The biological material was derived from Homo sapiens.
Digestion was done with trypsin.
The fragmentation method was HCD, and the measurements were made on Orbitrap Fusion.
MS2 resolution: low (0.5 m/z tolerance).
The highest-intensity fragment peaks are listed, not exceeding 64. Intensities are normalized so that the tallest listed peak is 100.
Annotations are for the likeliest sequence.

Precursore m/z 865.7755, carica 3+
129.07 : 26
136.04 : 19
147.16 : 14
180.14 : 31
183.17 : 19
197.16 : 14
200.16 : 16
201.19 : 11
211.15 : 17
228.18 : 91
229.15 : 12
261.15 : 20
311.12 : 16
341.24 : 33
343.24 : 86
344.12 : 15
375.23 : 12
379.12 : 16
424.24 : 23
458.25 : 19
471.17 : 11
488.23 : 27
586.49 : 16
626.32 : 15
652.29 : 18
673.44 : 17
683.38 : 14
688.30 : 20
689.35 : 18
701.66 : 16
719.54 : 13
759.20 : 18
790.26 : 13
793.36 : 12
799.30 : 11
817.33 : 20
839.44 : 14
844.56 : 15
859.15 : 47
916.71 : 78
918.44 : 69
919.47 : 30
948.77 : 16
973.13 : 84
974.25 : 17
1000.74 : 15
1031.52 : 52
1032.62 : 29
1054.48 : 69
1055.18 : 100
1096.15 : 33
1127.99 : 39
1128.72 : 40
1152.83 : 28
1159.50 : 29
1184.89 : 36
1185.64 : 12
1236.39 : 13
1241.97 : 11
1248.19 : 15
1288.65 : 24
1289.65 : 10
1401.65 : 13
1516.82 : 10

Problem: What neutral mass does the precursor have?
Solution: Neutral mass: 2594.305 Da; formula: (m/z − 1.00728) × 3.

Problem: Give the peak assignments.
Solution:
| m/z | ion |
|---|---|
| 147.16 | y1 +K |
| 343.24 | y3 +PV |
| 458.25 | y4 +D |
| 688.30 | y6 +TE |
| 817.33 | y7 +E |
| 918.44 | y8 +T |
| 1031.52 | y9 +I |
| 1159.50 | y10 +K |
| 1288.65 | y11 +E |
| 1401.65 | y12 +L |
| 701.66 | y12²⁺ |
| 1516.82 | y13 +D |
| 759.20 | y13²⁺ |
| 859.15 | y15²⁺ +SI |
| 916.71 | y16²⁺ +D |
| 973.13 | y17²⁺ +I |
| 1054.48 | y18²⁺ +Y |
| 1127.99 | y19²⁺ +M(ox) |
| 1184.89 | y20²⁺ +L |
| 790.26 | y20³⁺ |
| 1241.97 | y21²⁺ +N |
| 228.18 | b2 +LN |
| 341.24 | b3 +L |
| 488.23 | b4 +M(ox) |
| 839.44 | b14²⁺ |
| 129.07 | y1-H2O |
| 799.30 | y7-H2O |
| 211.15 | b2-NH3 |
| 471.17 | b4-NH3 |
| 200.16 | a2 |
| 136.04 | imm(Y) |
| 919.47 | y8 M+1 |
| 1032.62 | y9 M+1 |

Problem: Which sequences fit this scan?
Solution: LNLM(ox)YIDSIDLEKITETEDPVK [confident]

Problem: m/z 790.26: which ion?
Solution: m/z 790.26 is identified as y20³⁺, representing the last 20 residues (LMYIDSIDLEKITETEDPVK), charge 3+.

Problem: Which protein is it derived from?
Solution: CTP synthase 2 (CTPS2, Q9NRF8), residues 332 to 353.

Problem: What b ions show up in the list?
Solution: b2, b3, b4 and b14.

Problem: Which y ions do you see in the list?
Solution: y1, y3, y4, y6, y7, y8, y9, y10, y11, y12, y13, y15, y16, y17, y18, y19, y20 and y21.